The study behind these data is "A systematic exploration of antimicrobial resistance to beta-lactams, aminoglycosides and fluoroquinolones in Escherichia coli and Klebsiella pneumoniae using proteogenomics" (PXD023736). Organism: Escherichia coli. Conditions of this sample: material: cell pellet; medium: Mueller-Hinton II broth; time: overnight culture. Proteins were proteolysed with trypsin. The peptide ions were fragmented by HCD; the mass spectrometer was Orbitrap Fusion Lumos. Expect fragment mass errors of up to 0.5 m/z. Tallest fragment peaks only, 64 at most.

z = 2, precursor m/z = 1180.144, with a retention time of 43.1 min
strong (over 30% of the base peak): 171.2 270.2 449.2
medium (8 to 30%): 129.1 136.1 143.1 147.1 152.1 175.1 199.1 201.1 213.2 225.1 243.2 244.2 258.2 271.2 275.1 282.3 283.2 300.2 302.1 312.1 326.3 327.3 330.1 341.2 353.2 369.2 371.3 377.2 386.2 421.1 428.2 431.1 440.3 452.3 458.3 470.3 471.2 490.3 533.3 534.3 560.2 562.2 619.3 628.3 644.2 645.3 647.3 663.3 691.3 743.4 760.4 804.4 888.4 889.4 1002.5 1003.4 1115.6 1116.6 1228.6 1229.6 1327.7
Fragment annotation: y1 at 147.1; y2 at 275.1; y4 at 533.3; y5 at 647.3; y6 at 760.4; y7 at 888.4; y8 at 1002.5; y9 at 1115.6; y10 at 1228.6; y11 at 1327.7; b2 at 171.2; b3 at 270.2; b4 at 369.2; b5 at 470.3; y1-H2O at 129.1; b5-H2O at 452.3; a2 at 143.1; a4 at 341.2; y7 isotope at 889.4; y8 isotope at 1003.4; y10 isotope at 1229.6
Plausible peptides:
  AVVVTSGTTSEVLLNKLNEEQK | 99%
Modified residues: none | Molecular formula: C101H175N27O37 | Calculated mass: 2358.2642 Da | Intensity explained: 45% | Cleavages seen: 14 of 21 | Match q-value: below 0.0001 | Precursor neutral mass: 2358.273 Da | Residues the ladder does not order: A1-V2, S6-E11